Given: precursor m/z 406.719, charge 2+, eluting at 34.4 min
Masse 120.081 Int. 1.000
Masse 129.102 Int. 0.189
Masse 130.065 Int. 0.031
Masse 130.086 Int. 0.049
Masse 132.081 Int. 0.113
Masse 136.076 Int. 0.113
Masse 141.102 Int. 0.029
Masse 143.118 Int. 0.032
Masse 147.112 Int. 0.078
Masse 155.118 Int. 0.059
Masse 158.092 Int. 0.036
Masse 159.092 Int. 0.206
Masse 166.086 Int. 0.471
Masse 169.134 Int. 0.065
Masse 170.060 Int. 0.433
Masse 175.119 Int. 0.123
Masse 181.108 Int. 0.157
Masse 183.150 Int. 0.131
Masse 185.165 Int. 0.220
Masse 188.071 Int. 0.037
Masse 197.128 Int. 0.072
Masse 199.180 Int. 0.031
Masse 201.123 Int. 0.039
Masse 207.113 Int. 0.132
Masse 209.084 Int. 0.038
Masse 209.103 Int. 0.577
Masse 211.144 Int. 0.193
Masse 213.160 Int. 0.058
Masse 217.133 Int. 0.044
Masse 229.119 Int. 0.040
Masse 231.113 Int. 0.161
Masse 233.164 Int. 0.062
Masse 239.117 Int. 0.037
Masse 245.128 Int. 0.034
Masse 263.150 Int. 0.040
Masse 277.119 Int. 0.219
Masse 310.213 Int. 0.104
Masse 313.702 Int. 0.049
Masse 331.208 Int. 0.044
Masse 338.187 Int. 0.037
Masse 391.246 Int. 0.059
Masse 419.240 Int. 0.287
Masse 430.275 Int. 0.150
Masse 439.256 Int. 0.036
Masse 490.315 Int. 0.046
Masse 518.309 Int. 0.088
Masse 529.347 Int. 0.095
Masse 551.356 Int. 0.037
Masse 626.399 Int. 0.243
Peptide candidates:
  HAPLVEF, 90%
Mods: none; Calculated mass: 811.4228 Da; Share of listed intensity explained: 56%; Bond coverage: 4 of 6; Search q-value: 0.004; Protein: Methylcrotonoyl-CoA carboxylase subunit alpha, mitochondrial (Mccc1, Q99MR8); Residues: 704-710; Organism: Mus musculus; Cleavage: one end was not made by the enzyme; Residues whose order the peaks leave open: H1-A2, P3-L4
Fragment assignments: [(166.086, "y1+"), (209.103, "b2+"), (419.240, "b4+"), (518.309, "b5+"), (277.119, "y2-H2O+"), (181.108, "a2+"), (391.246, "a4+"), (490.315, "a5+"), (183.150, "internal PL-CO"), (185.165, "internal LV-CO"), (201.123, "internal VE-CO"), (211.144, "internal PL"), (213.160, "internal LV"), (229.119, "internal VE"), (310.213, "internal PLV"), (439.256, "internal PLVE"), (120.081, "imm. F")]

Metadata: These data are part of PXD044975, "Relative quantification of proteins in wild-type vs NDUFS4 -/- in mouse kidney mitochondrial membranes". The sample comes from Mus musculus. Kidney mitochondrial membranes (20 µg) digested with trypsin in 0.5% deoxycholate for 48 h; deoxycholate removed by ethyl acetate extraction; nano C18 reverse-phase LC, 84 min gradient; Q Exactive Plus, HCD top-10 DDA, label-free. Conditions of this sample: material: kidney mitochondrial membranes; genotype: Ndufs4 knockout (-/-); health: Leigh syndrome model; time: age 4-5 weeks. The peptides result from digestion with trypsin. The fragmentation method was HCD.